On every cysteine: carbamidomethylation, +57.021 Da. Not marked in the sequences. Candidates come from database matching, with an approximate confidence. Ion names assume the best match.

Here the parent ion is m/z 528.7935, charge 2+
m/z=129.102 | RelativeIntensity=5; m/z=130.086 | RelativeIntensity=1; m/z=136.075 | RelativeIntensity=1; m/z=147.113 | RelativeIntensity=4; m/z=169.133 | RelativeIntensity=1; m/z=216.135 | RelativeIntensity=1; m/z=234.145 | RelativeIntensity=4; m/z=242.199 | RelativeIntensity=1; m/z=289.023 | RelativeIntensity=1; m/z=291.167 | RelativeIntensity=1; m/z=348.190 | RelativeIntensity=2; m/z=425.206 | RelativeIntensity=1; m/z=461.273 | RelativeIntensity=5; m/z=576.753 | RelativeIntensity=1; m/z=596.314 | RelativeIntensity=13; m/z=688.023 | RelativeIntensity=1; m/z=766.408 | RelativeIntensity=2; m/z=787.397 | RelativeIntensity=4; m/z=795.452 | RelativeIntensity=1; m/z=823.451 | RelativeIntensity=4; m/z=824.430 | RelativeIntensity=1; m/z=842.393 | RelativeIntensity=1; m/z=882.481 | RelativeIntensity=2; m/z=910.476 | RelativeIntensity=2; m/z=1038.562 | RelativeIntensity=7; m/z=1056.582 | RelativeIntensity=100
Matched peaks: y1-H2O 129.102 | y1-NH3 130.086 | y1 147.113 | y2-H2O 216.135 | y2 234.145 | a2 242.199 | y3 291.167 | y4 348.190 | y5 461.273 | b5 596.314 | y8 787.397 | a8 795.452 | b8 823.451 | y9-H2O 882.481 | b9 910.476 | parent 1056.582
Potential peptides:
1) RIPNDLGGSK, 99%
Formula: C44H77N15O15
Calculated mass: 1055.5724 Da
Cleavages seen: 6 of 9
Measured neutral mass: 1055.572 Da

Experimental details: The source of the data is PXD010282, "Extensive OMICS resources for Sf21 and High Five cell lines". Species listed for the study: Spodoptera frugiperda and Trichoplusia ni. Experimental condition: strain: High Five; material: cells; extract: tryptic peptides, high pH reversed-phase prefractionated; method: MaxQuant Andromeda peak list, HCD FTMS. Protease: trypsin. The software merged each recognised isotope cluster into one peak at charge 1.